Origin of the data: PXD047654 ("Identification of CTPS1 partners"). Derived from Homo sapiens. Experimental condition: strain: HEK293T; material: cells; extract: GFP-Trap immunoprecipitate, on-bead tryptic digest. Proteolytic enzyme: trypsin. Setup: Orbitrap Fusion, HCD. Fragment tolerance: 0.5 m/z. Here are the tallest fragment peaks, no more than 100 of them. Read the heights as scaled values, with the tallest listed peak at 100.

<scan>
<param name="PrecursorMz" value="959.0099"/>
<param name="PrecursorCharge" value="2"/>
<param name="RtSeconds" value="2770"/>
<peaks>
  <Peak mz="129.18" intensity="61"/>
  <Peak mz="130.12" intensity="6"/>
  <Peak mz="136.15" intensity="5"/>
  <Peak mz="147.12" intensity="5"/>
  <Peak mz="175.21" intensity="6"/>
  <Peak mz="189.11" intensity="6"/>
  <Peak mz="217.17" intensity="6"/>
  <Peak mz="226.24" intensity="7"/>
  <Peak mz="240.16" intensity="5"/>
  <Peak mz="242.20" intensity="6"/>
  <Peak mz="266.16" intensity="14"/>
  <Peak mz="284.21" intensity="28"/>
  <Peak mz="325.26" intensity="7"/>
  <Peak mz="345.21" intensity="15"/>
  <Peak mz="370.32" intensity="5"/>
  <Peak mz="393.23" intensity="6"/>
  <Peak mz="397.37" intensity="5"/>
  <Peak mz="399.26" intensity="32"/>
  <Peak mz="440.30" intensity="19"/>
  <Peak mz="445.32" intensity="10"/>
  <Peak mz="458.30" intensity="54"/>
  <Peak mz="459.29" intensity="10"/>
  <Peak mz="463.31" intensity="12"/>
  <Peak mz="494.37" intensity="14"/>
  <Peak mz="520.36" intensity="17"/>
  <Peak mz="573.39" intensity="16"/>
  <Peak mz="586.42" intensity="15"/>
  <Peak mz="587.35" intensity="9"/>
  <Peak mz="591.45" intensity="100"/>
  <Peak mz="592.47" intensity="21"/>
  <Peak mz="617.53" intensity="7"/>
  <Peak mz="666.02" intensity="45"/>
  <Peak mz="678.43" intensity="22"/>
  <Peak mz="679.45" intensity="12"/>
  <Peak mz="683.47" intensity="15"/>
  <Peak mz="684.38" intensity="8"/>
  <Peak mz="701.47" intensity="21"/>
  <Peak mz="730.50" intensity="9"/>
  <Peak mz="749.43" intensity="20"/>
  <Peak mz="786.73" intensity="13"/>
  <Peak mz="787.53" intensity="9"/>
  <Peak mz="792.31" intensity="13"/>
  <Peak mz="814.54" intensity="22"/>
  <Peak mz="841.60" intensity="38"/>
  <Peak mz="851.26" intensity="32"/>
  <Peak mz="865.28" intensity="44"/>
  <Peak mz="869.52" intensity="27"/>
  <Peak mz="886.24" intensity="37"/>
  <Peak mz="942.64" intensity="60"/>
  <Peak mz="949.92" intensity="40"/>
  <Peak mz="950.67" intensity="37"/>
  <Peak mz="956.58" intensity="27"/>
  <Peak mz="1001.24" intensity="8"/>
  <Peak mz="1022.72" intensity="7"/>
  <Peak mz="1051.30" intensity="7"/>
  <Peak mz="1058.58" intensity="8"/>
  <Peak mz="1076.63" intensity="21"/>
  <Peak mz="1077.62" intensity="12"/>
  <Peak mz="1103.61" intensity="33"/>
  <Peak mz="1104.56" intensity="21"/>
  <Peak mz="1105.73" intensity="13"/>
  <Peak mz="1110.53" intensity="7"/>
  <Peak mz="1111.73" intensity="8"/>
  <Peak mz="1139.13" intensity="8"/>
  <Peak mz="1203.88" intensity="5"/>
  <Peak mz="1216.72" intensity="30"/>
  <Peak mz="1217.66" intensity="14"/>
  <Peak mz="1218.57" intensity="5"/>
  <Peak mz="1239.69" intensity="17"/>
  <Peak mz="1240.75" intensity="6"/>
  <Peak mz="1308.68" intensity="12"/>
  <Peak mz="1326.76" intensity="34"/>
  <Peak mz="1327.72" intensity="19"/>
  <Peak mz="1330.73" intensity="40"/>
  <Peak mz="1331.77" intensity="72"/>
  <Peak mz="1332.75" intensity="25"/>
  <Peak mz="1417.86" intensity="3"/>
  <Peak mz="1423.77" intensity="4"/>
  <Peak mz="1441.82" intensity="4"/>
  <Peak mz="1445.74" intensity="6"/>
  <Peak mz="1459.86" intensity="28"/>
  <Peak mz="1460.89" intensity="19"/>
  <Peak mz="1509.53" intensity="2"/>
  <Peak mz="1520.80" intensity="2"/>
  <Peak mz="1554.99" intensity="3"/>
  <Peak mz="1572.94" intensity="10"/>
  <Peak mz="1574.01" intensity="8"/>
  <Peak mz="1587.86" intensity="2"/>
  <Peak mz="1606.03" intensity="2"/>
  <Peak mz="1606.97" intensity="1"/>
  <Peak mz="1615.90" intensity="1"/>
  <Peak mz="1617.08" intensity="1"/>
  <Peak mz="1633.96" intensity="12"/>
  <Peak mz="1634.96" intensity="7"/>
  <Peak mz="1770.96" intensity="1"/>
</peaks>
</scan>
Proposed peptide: SEKLKDLFDYSPPLHK (prob. 99%)
Theoretical neutral mass: 1916.0044 Da; Explained intensity: 67%; Backbone bonds with an ion: 14 of 15; Source protein: Bcl-2-associated transcription factor 1 (BCLAF1, Q9NYF8); Position in protein: 502-517; Neutral mass: 1916.005 Da; Order not fixed by the main ion series: S1-E2
Matched peaks: 147.12 y1, 284.21 y2, 397.37 y3, 494.37 y4, 591.45 y5, 678.43 y6, 841.60 y7, 956.58 y8, 1103.61 y9, 1216.72 y10, 1331.77 y11, 1459.86 y12, 730.50 y12^2+, 1572.94 y13, 851.26 y14^2+, 217.17 b2, 345.21 b3, 458.30 b4, 586.42 b5, 701.47 b6, 814.54 b7, 1076.63 b9, 1239.69 b10, 1326.76 b11, 1423.77 b12, 1520.80 b13, 1633.96 b14, 1770.96 b15, 886.24 b15^2+, 129.18 y1-H2O, 266.16 y2-H2O, 573.39 y5-H2O, 1441.82 y12-H2O, 1554.99 y13-H2O, 440.30 b4-H2O, 683.47 b6-H2O, 1058.58 b9-H2O, 1308.68 b11-H2O, 1615.90 b14-H2O, 189.11 a2, 1606.03 a14, 949.92 precursor-H2O^2+, 136.15 Imm-Y, 459.29 b4 M+1, 592.47 y5 M+1, 679.45 y6 M+1, 1077.62 b9 M+1, 1104.56 y9 M+1, 1217.66 y10 M+1, 1240.75 b10 M+1, 1327.72 b11 M+1, 1332.75 y11 M+1, 1460.89 y12 M+1, 1574.01 y13 M+1, 1634.96 b14 M+1